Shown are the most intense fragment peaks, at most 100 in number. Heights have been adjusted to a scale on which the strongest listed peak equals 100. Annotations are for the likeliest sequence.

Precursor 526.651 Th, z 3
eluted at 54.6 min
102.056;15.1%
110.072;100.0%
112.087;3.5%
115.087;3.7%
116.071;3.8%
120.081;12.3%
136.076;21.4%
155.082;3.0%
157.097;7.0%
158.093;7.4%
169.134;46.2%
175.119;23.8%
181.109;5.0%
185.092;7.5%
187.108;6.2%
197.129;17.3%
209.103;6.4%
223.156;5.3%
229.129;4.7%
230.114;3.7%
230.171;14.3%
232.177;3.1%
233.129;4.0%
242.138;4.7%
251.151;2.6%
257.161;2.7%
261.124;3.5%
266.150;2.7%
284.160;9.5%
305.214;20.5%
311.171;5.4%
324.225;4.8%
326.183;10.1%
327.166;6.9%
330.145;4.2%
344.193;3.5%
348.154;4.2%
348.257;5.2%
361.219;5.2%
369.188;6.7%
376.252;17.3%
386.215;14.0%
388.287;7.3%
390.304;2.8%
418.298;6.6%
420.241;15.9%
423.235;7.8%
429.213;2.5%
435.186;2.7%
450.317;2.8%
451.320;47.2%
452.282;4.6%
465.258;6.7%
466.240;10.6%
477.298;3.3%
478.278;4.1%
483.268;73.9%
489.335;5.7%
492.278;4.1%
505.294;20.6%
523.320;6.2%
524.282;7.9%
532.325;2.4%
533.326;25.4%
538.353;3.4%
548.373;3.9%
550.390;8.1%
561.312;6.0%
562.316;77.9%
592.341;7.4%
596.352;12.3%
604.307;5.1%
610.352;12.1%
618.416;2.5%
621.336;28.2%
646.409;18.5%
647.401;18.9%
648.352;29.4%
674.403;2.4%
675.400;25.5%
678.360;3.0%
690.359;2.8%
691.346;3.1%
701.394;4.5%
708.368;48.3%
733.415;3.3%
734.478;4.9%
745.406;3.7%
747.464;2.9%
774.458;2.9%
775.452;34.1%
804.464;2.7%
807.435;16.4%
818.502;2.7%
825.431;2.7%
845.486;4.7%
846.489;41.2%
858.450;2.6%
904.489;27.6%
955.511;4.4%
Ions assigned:
- y1 +K(tmtpro), 451.320
- y2 +V, 550.390
- y3++ +P, 324.225
- y4 +S, 734.478
- b1 +(tmtpro)-L, 418.298
- b2 +D, 533.326
- b3 +D, 648.352
- b4 +P, 745.406
- a1, 390.304
- intact tag, 305.214
Proposed sequence: (tmtpro)-LDDPVSPVK(tmtpro) - 90%
PTMs: a TMTpro tag on the N-terminus and a TMTpro tag on K9
Chemical formula: C59[13C]14H122N12[15N]4O21
Intensity explained: 13%
Bond coverage: 8 of 8
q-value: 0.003
Observed mass: 1576.931 Da
Residues the ladder does not order: none
Probable co-eluting peptide: (tmtpro)-DLLEAHIPPGGR, 3+, precursor 526.97. Ions: y1 175.119, y4 386.215, y5 483.268, y6 596.352, b3 646.409, y7 733.415, b4 775.452, b5 846.489

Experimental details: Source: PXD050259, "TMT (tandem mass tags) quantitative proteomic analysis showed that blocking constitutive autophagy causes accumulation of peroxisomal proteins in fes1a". The sample is from Arabidopsis thaliana. Sample conditions: material: seedlings; medium: MS solid medium. Proteolysis: trypsin. Instrument and fragmentation method: Q Exactive HF, HCD.